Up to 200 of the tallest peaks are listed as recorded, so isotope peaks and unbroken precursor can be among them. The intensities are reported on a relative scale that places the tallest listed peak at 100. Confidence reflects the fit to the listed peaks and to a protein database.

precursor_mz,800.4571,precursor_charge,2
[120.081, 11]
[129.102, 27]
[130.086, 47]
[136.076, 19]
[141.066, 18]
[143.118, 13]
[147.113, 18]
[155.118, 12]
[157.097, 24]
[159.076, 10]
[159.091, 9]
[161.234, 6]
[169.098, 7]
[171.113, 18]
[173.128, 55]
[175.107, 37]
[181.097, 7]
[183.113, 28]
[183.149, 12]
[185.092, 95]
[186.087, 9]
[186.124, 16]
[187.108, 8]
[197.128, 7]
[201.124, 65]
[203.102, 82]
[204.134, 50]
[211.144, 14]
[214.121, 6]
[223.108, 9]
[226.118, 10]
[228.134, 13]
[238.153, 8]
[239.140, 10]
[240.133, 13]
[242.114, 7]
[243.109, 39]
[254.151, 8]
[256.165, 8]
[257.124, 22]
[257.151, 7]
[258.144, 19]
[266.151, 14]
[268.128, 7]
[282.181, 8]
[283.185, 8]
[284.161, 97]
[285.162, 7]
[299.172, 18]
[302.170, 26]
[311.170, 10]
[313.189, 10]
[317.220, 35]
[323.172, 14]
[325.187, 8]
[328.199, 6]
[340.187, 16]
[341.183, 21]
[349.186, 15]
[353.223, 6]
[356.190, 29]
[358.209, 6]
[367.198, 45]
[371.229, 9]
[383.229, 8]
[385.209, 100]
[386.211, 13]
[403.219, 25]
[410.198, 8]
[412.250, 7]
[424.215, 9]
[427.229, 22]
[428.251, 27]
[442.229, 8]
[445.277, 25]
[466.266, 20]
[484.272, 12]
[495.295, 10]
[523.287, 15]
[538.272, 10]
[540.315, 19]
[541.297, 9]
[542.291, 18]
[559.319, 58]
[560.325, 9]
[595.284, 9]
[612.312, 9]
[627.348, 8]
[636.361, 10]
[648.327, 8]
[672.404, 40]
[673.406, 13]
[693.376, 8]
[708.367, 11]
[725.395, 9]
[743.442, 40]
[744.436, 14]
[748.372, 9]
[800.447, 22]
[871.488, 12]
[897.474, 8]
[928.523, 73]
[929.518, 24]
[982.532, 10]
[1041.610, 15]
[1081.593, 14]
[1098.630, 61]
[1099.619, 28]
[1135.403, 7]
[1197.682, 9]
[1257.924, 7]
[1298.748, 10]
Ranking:
1. TTVTVGLGQALNQLGK (99%)
Mods: none | Chemical formula: C69H122N20O23 | Mass error: +0.3 ppm | From protein: Formate--tetrahydrofolate ligase (fhs, B4ET09) | Location: 72-87 | Precursor neutral mass: 1598.900 Da
Peak labels:
147.113  y1
204.134  y2
317.220  y3
445.277  y4
743.442  y7
871.488  y8
1098.630  y11
1197.682  y12
1298.748  y13
203.102  b2
302.170  b3
403.219  b4
559.319  b6
672.404  b7
928.523  b10
1041.610  b11
129.102  y1-H2O
130.086  y1-NH3
186.124  y2-H2O
187.108  y2-NH3
428.251  y4-NH3
542.291  y5-NH3
1081.593  y11-NH3
185.092  b2-H2O
284.161  b3-H2O
385.209  b4-H2O
484.272  b5-H2O
541.297  b6-H2O
175.107  a2
143.118  int GL-CO
157.097  int VG
171.113  int GL
173.128  int TV-CO
183.113  int TV-H2O
186.087  int GQ
201.124  int TV
228.134  int LN
240.133  int TVG-H2O
243.109  int NQ
257.124  int GQA
258.144  int TVG
299.172  int LGQ
313.189  int QAL
371.229  int TVGL
427.229  int QALN
285.162  b3-H2O iso1
386.211  b4-H2O iso1
560.325  b6 iso1
673.406  b7 iso1

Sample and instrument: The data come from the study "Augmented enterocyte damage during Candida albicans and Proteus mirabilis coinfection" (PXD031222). Species listed for the study: Candida albicans and Proteus mirabilis HI4320. Recorded for this sample: strain: HI4320; medium: KBM cell culture medium; treatment: none (unconditioned medium); time: 5 h. Digestion of the proteins employed trypsin. Spectra from Q Exactive HF.